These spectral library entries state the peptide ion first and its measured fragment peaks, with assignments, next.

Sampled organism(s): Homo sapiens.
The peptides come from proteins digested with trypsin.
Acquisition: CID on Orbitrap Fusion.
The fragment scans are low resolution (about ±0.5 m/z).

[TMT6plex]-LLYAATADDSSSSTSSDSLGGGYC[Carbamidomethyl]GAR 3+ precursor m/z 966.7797
456.18   16.7
463.22   34.2 "y4"
618.21   14.9
619.39   32.8 "b3"
626.10   17.6
641.78   17.0
654.29   17.8
666.31   28.1 "y6-17"
683.35   17.4 "y6"
690.26   19.7
703.76   22.9
738.18   14.6
740.41   72.9 "y7"
741.51   11.4 "y7 13C"
761.55   34.3 "b5"
788.94   11.6
797.24   100.0 "y8"
798.27   96.7
832.53   13.0
841.41   22.7 "b15-18^2+"
842.12   16.9
862.50   17.0 "b6"
885.04   14.7 "b16-18^2+"
910.38   12.6 "y9"
930.60   21.9
933.55   45.1 "b7"
934.39   18.2 "b7 13C"
949.05   12.0
955.19   63.5
956.56   10.7
986.46   10.9
995.19   33.8 "b18^2+"
997.61   26.0
1034.06   14.4
1042.76   52.1 "b19-18^2+"
1062.73   12.1
1071.39   19.6
1080.24   50.3 "b20^2+"
1108.76   11.1 "b21^2+"
1112.56   19.6 "y11"
1134.38   27.1
1137.31   13.3 "b22^2+"
1163.58   20.9 "b9"
1185.69   9.7
1199.55   28.5 "y12"
1200.74   13.0 "y12 13C"
1209.89   20.4
1218.92   33.0 "b23^2+"
1234.68   11.1
1250.62   23.1 "b10"
1282.65   22.7
1283.78   13.0
1286.50   16.8 "y13"
1287.51   22.1
1290.09   15.7
1292.53   21.0
1299.19   23.7
1316.23   16.7
1337.80   14.7 "b11"
1354.08   17.6
1363.27   41.1
1424.76   16.0 "b12"
1511.68   14.2 "b13"
1612.79   13.8 "b14"
Certainty: very strong, 99%

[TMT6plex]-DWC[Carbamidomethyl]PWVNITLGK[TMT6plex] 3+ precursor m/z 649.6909
230.04   1.1
376.17   12.6 "y1"
377.02   2.1 "y1 13C"
394.60   1.0
415.26   2.4 "y2-18"
433.24   67.5 "y2"
434.26   15.6 "y2 13C"
435.22   1.6
473.62   1.3
487.87   1.8
488.65   1.5
490.41   1.7
500.11   1.0
537.37   8.7 "b6^2+"
546.35   9.4 "y3"
547.34   5.1
571.73   1.8
594.42   1.7
603.36   1.4
610.31   1.5
611.22   2.9
628.29   2.0
629.61   4.3
630.59   1.9
638.13   2.8
643.86   3.5 "parent-18^3+"
644.51   1.3
666.41   1.2
687.84   2.4
691.37   5.6 "b3"
692.55   26.6 "b9-18^2+"
693.45   3.5
701.31   21.3 "b9^2+"
702.07   20.3
726.36   1.3
730.53   1.3
735.90   1.1
748.71   40.2 "b10-18^2+"
749.38   100.0
750.56   4.7
751.55   1.3
758.25   47.2 "b10^2+"
759.20   2.1
786.85   33.4 "b11^2+"
788.49   2.7 "b4"
827.27   1.1
874.40   1.6
878.10   3.7
933.29   1.7
934.70   2.4
974.32   3.5 "b5"
975.50   2.0 "b5 13C"
1040.80   1.8
1073.40   2.4 "b6"
1074.33   1.7 "b6 13C"
1187.56   3.1 "b7"
1188.44   1.3 "b7 13C"
Certainty: very strong, 99%

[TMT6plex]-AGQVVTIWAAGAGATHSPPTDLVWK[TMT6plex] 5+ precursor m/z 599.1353
273.11   10.5 "a1"
281.75   25.0 "y2^2+"
331.26   5.8 "y3^2+"
342.85   8.0
376.23   28.5 "y1"
384.28   19.3
393.25   9.8
440.83   51.8
449.85   11.9
486.20   4.3 "b3"
527.75   5.7
538.80   4.5
542.95   23.7
544.25   5.3
546.61   4.8
553.31   4.4
562.32   100.0 "y2"
563.44   18.5 "y2 13C"
576.80   3.9
578.56   56.9 "b9^2+"
583.30   9.4
585.32   16.4 "b4"
587.44   4.3
589.30   24.4
607.89   4.1
608.50   48.5
613.76   31.5
629.57   4.1
635.66   4.3
636.74   13.2
638.33   12.1
642.45   8.9
655.14   21.5
661.25   8.9 "y3"
673.93   12.5
678.03   14.8 "b12^2+"
684.48   6.6 "b5"
692.75   5.8
696.03   4.2
698.96   85.5 "y18^3+"
706.57   16.4 "b13^2+"
717.52   8.5
728.14   4.8
731.22   4.2
734.24   10.0
736.56   9.2 "y19^3+"
740.32   20.2
758.04   6.4
767.21   46.9
770.18   9.5 "y20^3+"
772.01   19.2
778.04   46.2
785.55   6.6 "b6"
792.59   4.4 "b15^2+"
805.01   9.7
811.02   72.9
824.52   4.7
859.98   5.5
861.18   13.3 "b16^2+"
865.28   6.2
873.85   8.7
874.61   10.9
898.46   9.5 "b7"
899.51   4.8 "b7 13C"
Certainty: very strong, 99%

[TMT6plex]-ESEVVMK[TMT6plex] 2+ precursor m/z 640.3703
188.19   2.4
230.25   33.2
230.98   2.5
248.19   2.1
331.19   17.6 "a1"
359.18   38.0 "b1"
376.33   47.1 "y1"
377.42   2.8 "y1 13C"
418.17   4.8 "a2"
428.09   1.7
446.19   20.9 "b2"
447.11   1.8 "b2 13C"
464.38   2.2
489.64   3.3
507.28   68.8 "y2"
508.46   4.7 "y2 13C"
513.25   4.0
514.39   3.8
545.32   2.7
547.23   14.3 "a3"
557.23   4.4 "b3-18"
561.68   11.7
562.73   2.5
574.27   2.4
575.25   78.3 "b3"
576.52   6.0
586.21   5.1
605.16   2.2
606.32   63.7 "y3"
607.31   5.6 "y3 13C"
616.41   2.7
617.40   3.3
618.21   1.9
622.51   2.7
625.37   6.2
626.59   1.8
630.48   1.8
631.43   33.5 "parent-18^2+"
646.37   6.6 "a4"
673.36   2.0
674.32   56.7 "b4"
675.36   5.4 "b4 13C"
705.39   62.9 "y4"
706.58   4.1 "y4 13C"
745.49   4.6 "a5"
773.47   74.9 "b5"
816.52   5.3 "y5-18"
834.57   22.7 "y5"
876.48   2.8 "a6"
903.35   2.1
904.55   34.9 "b6"
921.58   68.1 "y6"
922.69   15.4 "y6 13C"
1032.65   4.2
1050.59   22.9
1051.85   3.6
1103.63   2.8
1104.69   12.7
1105.72   4.2
1121.65   94.4
1122.66   100.0
1123.65   32.4
1124.64   21.3
1125.56   5.0
Certainty: very strong, 99%